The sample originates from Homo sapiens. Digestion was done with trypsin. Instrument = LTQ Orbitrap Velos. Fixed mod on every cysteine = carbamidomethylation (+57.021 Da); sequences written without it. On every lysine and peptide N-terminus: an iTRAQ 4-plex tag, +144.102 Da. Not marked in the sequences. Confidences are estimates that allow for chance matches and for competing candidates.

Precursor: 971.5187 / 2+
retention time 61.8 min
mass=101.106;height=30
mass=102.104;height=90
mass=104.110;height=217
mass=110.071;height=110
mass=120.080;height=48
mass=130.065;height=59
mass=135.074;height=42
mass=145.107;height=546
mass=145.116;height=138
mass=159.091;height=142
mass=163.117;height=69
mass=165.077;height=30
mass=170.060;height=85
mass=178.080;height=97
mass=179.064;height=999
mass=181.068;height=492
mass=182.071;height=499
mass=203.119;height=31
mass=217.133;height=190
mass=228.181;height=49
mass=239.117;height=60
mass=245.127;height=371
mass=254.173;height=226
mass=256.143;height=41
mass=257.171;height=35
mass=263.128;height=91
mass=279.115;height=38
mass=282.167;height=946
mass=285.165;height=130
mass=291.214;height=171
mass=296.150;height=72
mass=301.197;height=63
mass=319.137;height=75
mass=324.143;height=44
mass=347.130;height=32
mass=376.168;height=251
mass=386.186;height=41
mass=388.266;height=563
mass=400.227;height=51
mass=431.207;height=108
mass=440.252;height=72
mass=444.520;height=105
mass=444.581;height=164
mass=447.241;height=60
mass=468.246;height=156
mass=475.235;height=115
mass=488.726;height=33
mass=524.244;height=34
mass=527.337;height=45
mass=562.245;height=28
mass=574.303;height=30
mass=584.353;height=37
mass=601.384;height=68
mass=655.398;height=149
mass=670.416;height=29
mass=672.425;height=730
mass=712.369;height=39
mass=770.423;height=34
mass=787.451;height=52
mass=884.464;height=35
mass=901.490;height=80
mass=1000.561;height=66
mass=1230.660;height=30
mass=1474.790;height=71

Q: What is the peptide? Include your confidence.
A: {"HWPFMVVNDAGRPK": "high"}

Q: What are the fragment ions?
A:
ion	m/z
b1	282.167
y5	672.425
y2	388.266
tag ion	145.107
internal-PF	245.127
internal-PFM	376.168
a1	254.173
internal-PF-CO	217.133
y1	291.214
b2	468.246
y5-NH3	655.398
imm. W	159.091
internal-AGR	285.165
internal-PFMV	475.235
imm. H	110.071
internal-WPF	431.207
y7	901.490
a2	440.252
y12	1474.790
y4	601.384
y8	1000.561
y6	787.451
imm. F	120.080
y3-NH3	527.337
b4	712.369
internal-FM	279.115
y7-NH3	884.464
y6-NH3	770.423
internal-PFMVV	574.303
y10	1230.660
internal-WPFM	562.245

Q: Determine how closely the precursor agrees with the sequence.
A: The expected m/z is 971.5216, making the error -3.0 ppm.

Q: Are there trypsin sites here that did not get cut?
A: Zero missed sites.

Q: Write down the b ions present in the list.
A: b1, b2 and b4.

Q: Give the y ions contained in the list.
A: y1, y2, y4, y5, y6, y7, y8, y10 and y12.